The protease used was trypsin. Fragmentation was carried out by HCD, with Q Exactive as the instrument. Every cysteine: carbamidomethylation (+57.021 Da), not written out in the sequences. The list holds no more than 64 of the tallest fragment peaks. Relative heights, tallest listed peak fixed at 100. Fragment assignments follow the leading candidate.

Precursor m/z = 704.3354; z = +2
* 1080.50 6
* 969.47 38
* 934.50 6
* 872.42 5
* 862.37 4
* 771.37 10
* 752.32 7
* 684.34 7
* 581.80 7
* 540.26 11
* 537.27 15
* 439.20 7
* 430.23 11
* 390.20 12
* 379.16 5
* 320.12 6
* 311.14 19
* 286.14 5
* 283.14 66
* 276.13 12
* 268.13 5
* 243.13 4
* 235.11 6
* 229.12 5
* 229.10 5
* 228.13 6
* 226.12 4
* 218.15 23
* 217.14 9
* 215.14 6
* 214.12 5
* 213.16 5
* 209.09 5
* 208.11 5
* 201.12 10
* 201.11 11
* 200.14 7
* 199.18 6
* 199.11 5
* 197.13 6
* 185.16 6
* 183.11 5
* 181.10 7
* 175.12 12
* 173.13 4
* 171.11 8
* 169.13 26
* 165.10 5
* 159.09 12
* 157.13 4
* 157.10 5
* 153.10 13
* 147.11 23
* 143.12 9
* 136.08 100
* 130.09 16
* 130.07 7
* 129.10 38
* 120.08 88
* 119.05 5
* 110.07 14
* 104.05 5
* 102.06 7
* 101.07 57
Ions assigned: y1 +K at 147.11, y2 +A at 218.15, y4 +GD at 390.20, y5 +F at 537.27, y6 +F at 684.34, y7 +S at 771.37, y8 +T at 872.42, y9 +P at 969.47, b2 +YF at 311.14, b3 +Q at 439.20, y1-18 at 129.10, y1-17 at 130.09, y2-18 at 200.14, y2-17 at 201.12, y10-17 at 1080.50, y10-18^2 at 540.26, a2 at 283.14, internal-PT-28 at 171.11, internal-PT-18 at 181.10, internal-PT at 199.11, internal-QP at 226.12, internal-SF at 235.11, internal-PTS-18 at 268.13, internal-FQ at 276.13, internal-PTS at 286.14, internal-FGD at 320.12, Imm-Q at 101.07, Imm-F at 120.08, Imm-Y at 136.08
Proposed peptide: YFQPTSFFGDAK (very high)
Chemical formula: C68H90N14O19; Calculated mass: 1406.6507 Da; Error: +4.0 ppm; Bond coverage: 9 of 11; Measured neutral mass: 1406.656 Da; Order not shown by the fragments: Y1-F2, G9-D10